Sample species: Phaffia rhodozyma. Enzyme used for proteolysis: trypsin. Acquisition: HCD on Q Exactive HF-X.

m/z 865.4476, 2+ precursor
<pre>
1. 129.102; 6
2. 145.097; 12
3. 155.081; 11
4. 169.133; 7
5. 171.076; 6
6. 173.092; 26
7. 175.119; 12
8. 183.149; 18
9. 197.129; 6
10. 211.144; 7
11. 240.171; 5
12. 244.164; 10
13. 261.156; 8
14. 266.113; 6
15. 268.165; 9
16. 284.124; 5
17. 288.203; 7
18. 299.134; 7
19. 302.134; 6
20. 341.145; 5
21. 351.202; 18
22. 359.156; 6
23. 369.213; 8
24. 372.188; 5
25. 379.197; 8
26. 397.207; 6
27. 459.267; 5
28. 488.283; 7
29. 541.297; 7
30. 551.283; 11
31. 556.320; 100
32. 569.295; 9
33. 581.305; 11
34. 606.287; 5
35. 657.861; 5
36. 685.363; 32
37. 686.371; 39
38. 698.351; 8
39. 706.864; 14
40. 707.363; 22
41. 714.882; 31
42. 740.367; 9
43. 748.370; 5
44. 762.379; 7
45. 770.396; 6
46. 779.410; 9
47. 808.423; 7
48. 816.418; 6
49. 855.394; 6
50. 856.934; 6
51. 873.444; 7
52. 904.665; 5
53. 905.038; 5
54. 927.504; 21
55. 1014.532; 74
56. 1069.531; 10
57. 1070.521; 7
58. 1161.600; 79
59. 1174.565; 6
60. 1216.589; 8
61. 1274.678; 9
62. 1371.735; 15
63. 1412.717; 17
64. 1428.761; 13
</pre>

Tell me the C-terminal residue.
Arginine [R].

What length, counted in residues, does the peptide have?
Residues: 15.

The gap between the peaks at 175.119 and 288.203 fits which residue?
Subtraction gives 113.084, which matches the residue mass of leucine or isoleucine (L/I) (113.084).

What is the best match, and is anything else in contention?
TAEGPIFSK[GG]EPGNLR (99%)

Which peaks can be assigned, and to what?
y1 (175.119); y2 (288.203); y4 (459.267); y5 (556.320); y6 (685.363); y7 (927.504); y8 (1014.532); y9 (1161.600); y9 2+ (581.305); y10 (1274.678); y11 (1371.735); y11 2+ (686.371); y12 (1428.761); y12 2+ (714.882); y13 2+ (779.410); b2 (173.092); b3 (302.134); b4 (359.156); b6 (569.295); b10 (1174.565); y13-H2O 2+ (770.396); b2-H2O (155.081); b3-H2O (284.124); b4-H2O (341.145); b6-H2O (551.283); b7-H2O (698.351); a2 (145.097); a6 (541.297); prec-NH3 2+ (856.934); internal PI-CO (183.149); internal PI (211.144); internal GPI (268.165); internal K[GG]E (372.188); internal EGPI (397.207); internal FSK[GG]E (606.287); internal PIFSK[GG]E (816.418)

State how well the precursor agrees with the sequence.
By calculation the m/z is 865.4470, which means an error of +0.7 ppm.

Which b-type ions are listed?
b2, b3, b4, b6 and b10.

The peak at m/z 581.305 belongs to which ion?
The ion observed at m/z 581.305 is y9 2+. It represents the last 9 residues (FSKEPGNLR), charge 2+.

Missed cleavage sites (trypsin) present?
No missed cleavages.